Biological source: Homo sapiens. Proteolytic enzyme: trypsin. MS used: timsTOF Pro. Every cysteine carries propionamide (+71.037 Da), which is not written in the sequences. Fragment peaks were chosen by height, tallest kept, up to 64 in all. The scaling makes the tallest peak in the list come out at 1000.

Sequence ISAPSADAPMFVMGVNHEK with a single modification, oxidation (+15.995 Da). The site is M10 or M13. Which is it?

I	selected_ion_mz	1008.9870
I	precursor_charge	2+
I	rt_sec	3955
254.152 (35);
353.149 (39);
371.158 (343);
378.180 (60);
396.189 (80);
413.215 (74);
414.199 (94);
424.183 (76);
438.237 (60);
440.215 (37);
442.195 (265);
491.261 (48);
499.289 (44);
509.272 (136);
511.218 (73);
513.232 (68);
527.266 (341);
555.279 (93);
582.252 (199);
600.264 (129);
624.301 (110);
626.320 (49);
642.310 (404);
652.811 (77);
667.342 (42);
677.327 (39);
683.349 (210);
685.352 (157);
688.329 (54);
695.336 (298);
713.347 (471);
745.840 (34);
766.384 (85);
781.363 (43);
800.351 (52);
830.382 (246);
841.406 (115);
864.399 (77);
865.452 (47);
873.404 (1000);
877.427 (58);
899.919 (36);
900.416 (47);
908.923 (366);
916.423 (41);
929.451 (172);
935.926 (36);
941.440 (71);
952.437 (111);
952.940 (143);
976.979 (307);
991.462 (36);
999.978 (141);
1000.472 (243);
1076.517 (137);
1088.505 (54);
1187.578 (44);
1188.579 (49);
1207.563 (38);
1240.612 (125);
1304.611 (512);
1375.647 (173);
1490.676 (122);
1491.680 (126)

M13 carries the modification: ISAPSADAPMFVM(ox)GVNHEK. The modification must be on M13, not on M10, to fit y7 at 830.382, y8 at 929.451 and y9 at 1076.517.

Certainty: almost certain, 99%
Peak identities:
- b3-H2O, 254.152
- int(PSAD), 371.158
- y3-NH3, 396.189
- y3, 413.215
- b5-H2O, 438.237
- int(PSADA), 442.195
- b6-H2O, 509.272
- b7-H2O, 624.301
- y5, 626.320
- b7, 642.310
- y11++, 652.811
- y6, 683.349
- a8, 685.352
- y12++, 688.329
- b8-H2O, 695.336
- b8, 713.347
- y13++, 745.840
- y7-CH4SO, 766.384
- y14++, 781.363
- y7, 830.382
- y16-CH4SO++, 841.406
- y16-H2O++, 864.399
- y8-CH4SO, 865.452
- y16++, 873.404
- y17-H2O++, 899.919
- y17-NH3++, 900.416
- y17++, 908.923
- y8, 929.451
- b18++, 935.926
- b10, 941.440
- y18++, 952.437
- y18++ isotope, 952.940
- p-CH4SO++, 976.979
- p-H2O++, 999.978
- p-NH3++, 1000.472
- y9, 1076.517
- b11, 1088.505
- b12, 1187.578
- b12 isotope, 1188.579
- y10, 1207.563
- y11-CH4SO, 1240.612
- y11, 1304.611
- y12, 1375.647